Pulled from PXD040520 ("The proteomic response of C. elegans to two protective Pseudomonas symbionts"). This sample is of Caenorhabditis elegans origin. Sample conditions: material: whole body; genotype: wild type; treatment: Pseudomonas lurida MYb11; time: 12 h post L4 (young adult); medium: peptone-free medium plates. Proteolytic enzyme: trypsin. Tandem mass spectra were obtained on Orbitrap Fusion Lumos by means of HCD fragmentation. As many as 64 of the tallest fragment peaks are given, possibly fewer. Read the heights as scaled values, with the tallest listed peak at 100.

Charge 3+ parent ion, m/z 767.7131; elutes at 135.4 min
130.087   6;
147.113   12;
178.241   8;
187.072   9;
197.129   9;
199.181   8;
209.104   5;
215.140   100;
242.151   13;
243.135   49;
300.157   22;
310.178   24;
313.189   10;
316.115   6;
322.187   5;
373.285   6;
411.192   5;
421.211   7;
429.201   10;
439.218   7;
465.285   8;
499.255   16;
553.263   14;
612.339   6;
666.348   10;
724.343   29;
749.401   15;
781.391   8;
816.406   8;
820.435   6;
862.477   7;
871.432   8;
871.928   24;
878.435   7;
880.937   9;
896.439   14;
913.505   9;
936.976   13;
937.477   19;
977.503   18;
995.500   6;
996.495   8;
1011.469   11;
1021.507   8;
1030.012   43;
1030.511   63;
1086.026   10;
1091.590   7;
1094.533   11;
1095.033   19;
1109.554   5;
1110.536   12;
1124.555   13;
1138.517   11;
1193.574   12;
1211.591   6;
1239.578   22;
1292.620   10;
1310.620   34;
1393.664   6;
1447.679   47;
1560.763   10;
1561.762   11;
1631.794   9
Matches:
* LEGEIQAIHADLDETLNEYK [0.99]
Modified residues: none
Error: +0.1 ppm
Protein: Myosin-4 (unc-54, P02566)
Position in protein: 1739-1758
Taxon: Caenorhabditis elegans
Measured neutral mass: 2300.117 Da
Order not shown by the fragments: I5-Q6, E14-T15
Annotated peaks: 130.087 (y1-NH3); 147.113 (y1); 187.072 (internal EG); 209.104 (internal HA); 215.140 (a2); 242.151 (internal IQ); 243.135 (b2); 300.157 (b3); 310.178 (y2); 313.189 (internal IQA); 316.115 (internal EGE); 322.187 (internal AIH); 411.192 (b4-H2O); 421.211 (y3-H2O); 429.201 (b4); 439.218 (y3); 553.263 (y4); 666.348 (y5); 724.343 (y12²⁺); 816.406 (y14²⁺); 871.432 (y15-H2O²⁺); 871.928 (y15-NH3²⁺); 878.435 (y7-H2O); 896.439 (y7); 936.976 (y16²⁺); 937.477 (y16²⁺ 13C); 996.495 (b18²⁺); 1011.469 (y8); 1030.012 (y18²⁺); 1030.511 (y18²⁺ 13C); 1086.026 (y19-NH3²⁺); 1094.533 (y19²⁺); 1095.033 (y19²⁺ 13C); 1124.555 (y9); 1239.578 (y10); 1292.620 (y11-H2O); 1310.620 (y11); 1447.679 (y12); 1560.763 (y13); 1561.762 (y13 13C); 1631.794 (y14)